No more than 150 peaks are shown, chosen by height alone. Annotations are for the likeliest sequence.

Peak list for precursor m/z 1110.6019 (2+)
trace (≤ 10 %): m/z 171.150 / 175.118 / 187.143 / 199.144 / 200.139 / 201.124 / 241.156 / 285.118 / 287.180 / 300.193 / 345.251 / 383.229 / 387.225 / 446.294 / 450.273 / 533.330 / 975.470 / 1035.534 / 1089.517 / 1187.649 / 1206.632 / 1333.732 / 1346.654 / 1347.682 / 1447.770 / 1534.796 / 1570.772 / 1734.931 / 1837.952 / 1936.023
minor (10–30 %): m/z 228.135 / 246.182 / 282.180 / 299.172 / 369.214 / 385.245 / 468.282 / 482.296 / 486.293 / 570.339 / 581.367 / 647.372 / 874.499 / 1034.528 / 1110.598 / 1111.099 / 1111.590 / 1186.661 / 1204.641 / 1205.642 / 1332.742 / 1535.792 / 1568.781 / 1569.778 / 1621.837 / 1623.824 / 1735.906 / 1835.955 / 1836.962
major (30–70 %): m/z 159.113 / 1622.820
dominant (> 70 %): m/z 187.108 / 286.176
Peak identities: y2 = 246.18; y3 = 345.25; y4 = 446.29; y5 = 533.33; y6 = 647.37; y9 = 874.50; y10 = 1034.53; y12 = 1204.64; y13 = 1332.74; y14 = 1447.77; y15 = 1534.80; y16 = 1621.84; y17 = 1734.93; y18 = 1835.96; b2 = 187.11; b3 = 286.18; b4 = 385.25; b5 = 486.29; b12 = 1186.66; b5-H2O = 468.28; b6-H2O = 581.37; a2 = 159.11; precursor++ = 1110.60; internal-VV-CO = 171.15; internal-VV = 199.14; internal-IN-CO = 200.14; internal-VT = 201.12; internal-IN = 228.14; internal-VVT-H2O = 282.18; internal-VVT = 300.19; internal-STVV = 387.23; b3 isotope = 287.18; y10 isotope = 1035.53; precursor++ isotope = 1111.10; y12 isotope = 1205.64; y15 isotope = 1535.79; y18 isotope = 1836.96; y18 2nd isotope = 1837.95
First choice: SVVVTLSSDKGLC(cam)GGINSTVVK
Probability: 0.99
PTMs: carbamidomethylation on C13
Elemental formula: C94H166N26O33S
Theoretical neutral mass: 2219.1831 Da
Explained intensity: 76%
Bonds covered: 16 of 21
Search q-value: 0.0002
Measured neutral mass: 2219.189 Da

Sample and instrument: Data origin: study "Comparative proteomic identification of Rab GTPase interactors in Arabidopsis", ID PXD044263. Sample source (organism): Arabidopsis thaliana. Liquid-grown seedling roots treated with NAA; DTSSP crosslinking, microsome solubilisation in CHAPS, anti-GFP magnetic bead co-IP; short SDS-PAGE, in-gel trypsin digestion; C18 nanoLC 60 min gradient, Q Exactive HF, top-12 HCD. Experimental condition: strain: Col-0; material: roots; treatment: naphthyl acetic acid; dose: 5 µM; time: 3 days after treatment (17 days growth); medium: 0.3x Murashige and Skoog, 1% sucrose, liquid; extract: anti-GFP co-immunoprecipitation of crosslinked microsomes. The sample was digested using trypsin.